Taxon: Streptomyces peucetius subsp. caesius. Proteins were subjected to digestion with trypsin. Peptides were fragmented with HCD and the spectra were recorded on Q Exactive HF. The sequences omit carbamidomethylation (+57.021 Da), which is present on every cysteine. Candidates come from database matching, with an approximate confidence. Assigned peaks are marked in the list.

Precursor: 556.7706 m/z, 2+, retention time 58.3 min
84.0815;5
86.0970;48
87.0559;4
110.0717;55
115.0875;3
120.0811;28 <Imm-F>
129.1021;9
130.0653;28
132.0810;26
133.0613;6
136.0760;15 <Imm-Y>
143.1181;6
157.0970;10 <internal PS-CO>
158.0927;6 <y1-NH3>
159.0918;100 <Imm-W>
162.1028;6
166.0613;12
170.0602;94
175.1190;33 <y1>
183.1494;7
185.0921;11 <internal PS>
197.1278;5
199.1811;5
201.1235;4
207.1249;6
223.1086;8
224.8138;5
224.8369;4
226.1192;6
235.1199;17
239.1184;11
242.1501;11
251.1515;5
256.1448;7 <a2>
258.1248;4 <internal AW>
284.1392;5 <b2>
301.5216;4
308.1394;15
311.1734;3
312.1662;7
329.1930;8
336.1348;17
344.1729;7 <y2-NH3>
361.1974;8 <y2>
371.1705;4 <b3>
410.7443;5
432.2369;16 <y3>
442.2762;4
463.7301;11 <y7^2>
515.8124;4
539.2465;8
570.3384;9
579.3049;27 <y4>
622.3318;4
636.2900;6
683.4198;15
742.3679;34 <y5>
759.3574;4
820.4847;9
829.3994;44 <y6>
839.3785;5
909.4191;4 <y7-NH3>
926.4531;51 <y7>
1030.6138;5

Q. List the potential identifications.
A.
1. WPSYFAWR (0.99)

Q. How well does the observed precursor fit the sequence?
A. The calculated value is m/z 556.7693, and the resulting error is +2.4 ppm.

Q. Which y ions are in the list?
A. y1, y2, y3, y4, y5, y6 and y7.

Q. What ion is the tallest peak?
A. The ion at m/z 159.0918 is Imm-W, corresponding to the immonium ion of tryptophan.